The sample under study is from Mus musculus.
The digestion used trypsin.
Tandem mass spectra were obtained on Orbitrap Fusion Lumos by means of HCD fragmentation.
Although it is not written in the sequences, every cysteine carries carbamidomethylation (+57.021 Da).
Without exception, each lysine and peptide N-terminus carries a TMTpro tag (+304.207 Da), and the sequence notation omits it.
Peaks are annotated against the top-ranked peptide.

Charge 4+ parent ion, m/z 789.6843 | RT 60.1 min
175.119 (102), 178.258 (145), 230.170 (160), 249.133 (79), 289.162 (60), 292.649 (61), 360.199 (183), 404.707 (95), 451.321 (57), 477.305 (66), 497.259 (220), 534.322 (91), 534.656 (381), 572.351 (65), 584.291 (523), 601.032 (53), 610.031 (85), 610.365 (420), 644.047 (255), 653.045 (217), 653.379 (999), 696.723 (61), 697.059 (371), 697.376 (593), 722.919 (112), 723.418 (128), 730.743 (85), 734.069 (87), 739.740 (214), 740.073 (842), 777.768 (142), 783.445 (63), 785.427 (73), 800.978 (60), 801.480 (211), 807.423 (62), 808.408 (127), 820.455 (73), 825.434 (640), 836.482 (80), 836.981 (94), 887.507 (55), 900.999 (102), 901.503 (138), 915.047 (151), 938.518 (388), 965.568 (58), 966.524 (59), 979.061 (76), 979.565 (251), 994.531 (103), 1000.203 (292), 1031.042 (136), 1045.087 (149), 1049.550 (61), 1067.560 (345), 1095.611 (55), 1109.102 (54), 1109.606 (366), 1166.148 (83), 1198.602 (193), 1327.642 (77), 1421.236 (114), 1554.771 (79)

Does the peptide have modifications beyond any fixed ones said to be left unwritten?
No, there is none to report.

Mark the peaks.
b9^3 (653.379); b11^3 (740.073); y7 (825.434); y6 (697.376); y5 (584.291); b8^3 (610.365); y8 (938.518); b6^3 (534.656); b10^3 (697.059); b11^2 (1109.606); y9 (1067.560); b9^2 (979.565); y4 (497.259); b6^2 (801.480); y10 (1198.602); y3 (360.199); b8^2 (915.047); b10^2 (1045.087); b12^3 (777.768); y7-NH3 (808.408); b18^3 (994.531); y1 (175.119); y7-NH3^2 (404.707); b12^2 (1166.148); y4^2 (249.133); y13 (1554.771); y11 (1327.642); prec-NH3^4 (785.427); b13^3 (820.455); b4^3 (477.305); b7^3 (572.351); y7-H2O (807.423); y5^2 (292.649); y9-H2O (1049.550); y2 (289.162)

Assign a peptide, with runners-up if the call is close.
KKMEGDLNEMEIQLSHANR
Estimated confidence: 99%